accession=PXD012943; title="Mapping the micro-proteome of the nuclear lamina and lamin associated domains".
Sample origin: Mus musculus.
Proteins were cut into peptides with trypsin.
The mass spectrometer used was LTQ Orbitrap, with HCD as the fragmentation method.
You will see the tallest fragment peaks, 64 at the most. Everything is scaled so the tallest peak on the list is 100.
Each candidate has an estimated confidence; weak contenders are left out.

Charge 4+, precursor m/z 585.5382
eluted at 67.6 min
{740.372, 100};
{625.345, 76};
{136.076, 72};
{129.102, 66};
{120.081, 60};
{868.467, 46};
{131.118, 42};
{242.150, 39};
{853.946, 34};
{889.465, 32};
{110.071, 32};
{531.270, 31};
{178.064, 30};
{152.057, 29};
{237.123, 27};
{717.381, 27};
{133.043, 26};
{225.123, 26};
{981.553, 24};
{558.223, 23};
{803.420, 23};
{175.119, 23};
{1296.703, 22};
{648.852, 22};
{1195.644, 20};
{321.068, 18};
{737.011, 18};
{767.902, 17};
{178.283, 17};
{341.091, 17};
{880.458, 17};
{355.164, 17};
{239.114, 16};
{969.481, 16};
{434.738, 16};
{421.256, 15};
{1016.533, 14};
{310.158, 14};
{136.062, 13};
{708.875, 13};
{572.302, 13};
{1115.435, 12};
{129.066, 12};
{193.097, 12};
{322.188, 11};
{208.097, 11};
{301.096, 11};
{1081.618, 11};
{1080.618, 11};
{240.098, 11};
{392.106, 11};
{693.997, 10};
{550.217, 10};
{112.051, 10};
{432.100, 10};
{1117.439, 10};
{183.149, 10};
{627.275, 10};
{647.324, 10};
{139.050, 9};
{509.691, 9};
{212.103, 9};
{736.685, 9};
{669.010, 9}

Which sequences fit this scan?
LQC(+57.02)C(+57.02)ATATHTDVLKDGFVFR (high, 99%)

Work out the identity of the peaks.
y6+ (740.372), y5+ (625.345), immonium F (120.081), y7+ (868.467), b2+ (242.150), y15++ (853.946), y16++ (889.465), immonium H (110.071), y12++ (717.381), immonium C(cam) (133.043), b2-NH3+ (225.123), y8+ (981.553), y14++ (803.420), y1+ (175.119), y11+ (1296.703), y11++ (648.852), y10+ (1195.644), int. C(+57.02)C(+57.02) (321.068), y13++ (767.902), y16-H2O++ (880.458), int. TH (239.114), y17++ (969.481), y7++ (434.738), y3+ (421.256), y2+ (322.188), y9+ M+1 (1081.618), y9+ (1080.618), int. C(+57.02)C(+57.02)A (392.106)